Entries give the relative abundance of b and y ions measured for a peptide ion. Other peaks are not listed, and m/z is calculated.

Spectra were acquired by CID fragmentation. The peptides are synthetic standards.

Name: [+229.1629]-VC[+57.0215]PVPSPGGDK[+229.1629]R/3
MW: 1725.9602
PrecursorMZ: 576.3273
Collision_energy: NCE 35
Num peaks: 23
175.119 5 y1
266.692 100 y2++
324.206 3 y3++
329.239 24 b1
429.753 13 y6++
473.269 5 y7++
489.269 39 b2
521.796 39 y8++
532.377 23 y2
586.322 4 b3
619.856 28 y10++
647.404 1 y3
685.390 37 b4
699.872 55 y11++
704.425 1 y4
761.447 3 y5
776.932 23 b11++
858.500 9 y6
869.475 12 b6
945.531 1 y7
1042.584 20 y8
1195.598 28 b10
1238.705 3 y10

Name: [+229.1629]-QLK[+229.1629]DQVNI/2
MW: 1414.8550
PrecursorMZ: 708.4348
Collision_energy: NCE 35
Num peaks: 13
358.229 7 b1
471.313 10 b2
472.302 76 b4++
473.272 24 y4
536.332 28 b5++
585.866 48 b6++
642.887 100 b7++
828.571 2 b3
943.598 11 b4
945.557 6 y6
1058.641 8 y7
1071.656 2 b5
1170.725 3 b6

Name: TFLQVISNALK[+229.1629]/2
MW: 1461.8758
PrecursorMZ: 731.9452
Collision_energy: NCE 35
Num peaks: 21
249.123 3 b2
362.207 4 b3
376.276 100 y1
487.316 6 y7++
489.360 57 y2
490.266 30 b4
551.345 11 y8++
560.397 26 y3
589.334 34 b5
607.887 19 y9++
674.440 31 y4
681.421 9 y10++
702.419 39 b6
761.472 63 y5
789.451 11 b7
874.556 49 y6
903.493 8 b8
973.624 22 y7
974.531 45 b9
1087.615 41 b10
1101.683 4 y8